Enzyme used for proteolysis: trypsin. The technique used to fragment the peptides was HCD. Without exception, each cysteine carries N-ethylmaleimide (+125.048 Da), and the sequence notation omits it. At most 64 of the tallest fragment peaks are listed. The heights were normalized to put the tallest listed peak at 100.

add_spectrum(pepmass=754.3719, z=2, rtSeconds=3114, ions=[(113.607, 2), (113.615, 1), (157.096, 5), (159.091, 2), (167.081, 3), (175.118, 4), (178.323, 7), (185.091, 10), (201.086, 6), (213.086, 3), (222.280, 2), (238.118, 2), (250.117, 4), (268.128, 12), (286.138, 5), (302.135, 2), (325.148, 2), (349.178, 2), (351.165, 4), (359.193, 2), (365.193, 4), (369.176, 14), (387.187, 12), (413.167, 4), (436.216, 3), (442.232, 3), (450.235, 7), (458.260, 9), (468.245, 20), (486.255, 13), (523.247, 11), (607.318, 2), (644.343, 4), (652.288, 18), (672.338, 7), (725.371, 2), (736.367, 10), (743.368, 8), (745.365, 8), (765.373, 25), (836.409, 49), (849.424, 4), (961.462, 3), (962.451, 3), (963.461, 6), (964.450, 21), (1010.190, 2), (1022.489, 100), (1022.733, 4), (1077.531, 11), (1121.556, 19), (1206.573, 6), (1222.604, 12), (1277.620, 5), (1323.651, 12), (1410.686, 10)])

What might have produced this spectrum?
PSTTVWAIESSSSR, 99%

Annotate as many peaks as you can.
1022.489 y9, 836.409 y8, 765.373 y7, 468.245 b5-H2O, 1121.556 y10, 652.288 y6, 369.176 b4-H2O, 486.255 b5, 1323.651 y12, 387.187 b4, 268.128 b3-H2O, 1222.604 y11, 523.247 y5, 185.091 b2, 1410.686 y13, 458.260 a5, 743.368 b7, 745.365 p-H2O++, 672.338 b6, 157.096 a2, 286.138 b3, 644.343 a6, 175.118 y1, 436.216 y4, 167.081 b2-H2O, 349.178 y3, 159.091 imm W, 359.193 a4

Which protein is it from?
BZIP domain-containing protein (FGENESH: predicted gene_5.307, A0A0K3CI61, Rhodotorula toruloides), residues 312 to 325.

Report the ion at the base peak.
The annotation at m/z 1022.489 is y9, which stands for the last 9 residues (WAIESSSSR), charge 1+.

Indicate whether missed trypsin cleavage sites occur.
The peptide contains none.